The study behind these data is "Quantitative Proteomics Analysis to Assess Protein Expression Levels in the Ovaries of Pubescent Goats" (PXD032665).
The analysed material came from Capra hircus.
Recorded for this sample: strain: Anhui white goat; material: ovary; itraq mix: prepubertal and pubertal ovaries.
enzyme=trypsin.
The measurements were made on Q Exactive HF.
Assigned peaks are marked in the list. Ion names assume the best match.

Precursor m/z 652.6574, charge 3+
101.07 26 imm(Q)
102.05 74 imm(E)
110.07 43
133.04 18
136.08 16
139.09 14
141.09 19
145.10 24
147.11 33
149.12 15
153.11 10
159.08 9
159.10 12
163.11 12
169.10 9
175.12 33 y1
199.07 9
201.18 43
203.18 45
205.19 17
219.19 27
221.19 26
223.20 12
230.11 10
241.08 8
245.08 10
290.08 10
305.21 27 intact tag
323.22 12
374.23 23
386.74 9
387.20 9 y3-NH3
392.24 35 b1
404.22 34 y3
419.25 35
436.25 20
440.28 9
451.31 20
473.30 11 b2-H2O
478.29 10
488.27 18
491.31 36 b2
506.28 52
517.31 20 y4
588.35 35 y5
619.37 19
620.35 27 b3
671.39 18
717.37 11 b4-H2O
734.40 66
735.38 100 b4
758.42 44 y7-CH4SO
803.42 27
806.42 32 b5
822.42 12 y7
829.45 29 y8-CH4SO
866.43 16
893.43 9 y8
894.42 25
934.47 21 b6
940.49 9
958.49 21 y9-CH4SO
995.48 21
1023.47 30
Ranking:
* (itraq8)-SVEDAQEASM(ox)ALTQR (0.99)
Chemical formula: C72[13C]7H134N23[15N]O31S | Calculated mass: 1954.9573 Da | Matched intensity: 42% | Cleavages seen: 12 of 14 | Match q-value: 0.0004 | Residues whose order the peaks leave open: S9-M10, T13-Q14